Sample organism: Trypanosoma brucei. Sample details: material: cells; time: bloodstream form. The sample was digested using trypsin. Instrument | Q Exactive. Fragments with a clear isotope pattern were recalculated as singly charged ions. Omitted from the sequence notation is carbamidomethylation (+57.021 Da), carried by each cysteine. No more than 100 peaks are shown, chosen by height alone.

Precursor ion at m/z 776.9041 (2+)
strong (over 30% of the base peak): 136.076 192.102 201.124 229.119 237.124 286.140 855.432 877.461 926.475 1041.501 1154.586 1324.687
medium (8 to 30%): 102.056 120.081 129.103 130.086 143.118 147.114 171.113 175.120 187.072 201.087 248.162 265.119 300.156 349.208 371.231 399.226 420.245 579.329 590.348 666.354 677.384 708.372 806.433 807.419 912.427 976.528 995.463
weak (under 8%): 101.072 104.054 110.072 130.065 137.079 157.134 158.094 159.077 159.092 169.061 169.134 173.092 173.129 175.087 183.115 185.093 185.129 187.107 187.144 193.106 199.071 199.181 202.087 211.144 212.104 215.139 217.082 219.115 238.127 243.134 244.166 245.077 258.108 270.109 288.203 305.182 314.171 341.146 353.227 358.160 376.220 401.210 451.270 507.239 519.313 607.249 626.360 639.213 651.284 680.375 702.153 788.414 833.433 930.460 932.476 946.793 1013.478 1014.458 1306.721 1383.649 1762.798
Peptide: VEGILDAFEQYLR (confident)
Elemental formula: C71H109N17O22
Mass error: +0.2 ppm
Intensity explained: 56%
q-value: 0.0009
Protein match: Sodium stibogluconate resistance protein (Tb07.27E10.660, Q57ZF5)
Residues: 206-218
Termini: one end was not made by the enzyme
Peak annotations:
ion	m/z
y9	1154.586
y8	1041.501
Y immonium	136.076
b3	286.140
y7	926.475
b2	229.119
y11	1324.687
y6	855.432
a2	201.124
F immonium	120.081
a4	371.231
y1	175.120
internal GI	171.113
internal GI-CO	143.118
internal EGI	300.156
y5	708.372
y4	579.329
E immonium	102.056
internal EG	187.072
b4	399.226
internal EQ	258.108
Q immonium	101.072
internal AF	219.115
Y immonium iso1	137.079
y2	288.203
internal EG-CO	159.077
internal EG-H2O	169.061
y3	451.270
y1-NH3	158.094
b7-H2O	680.375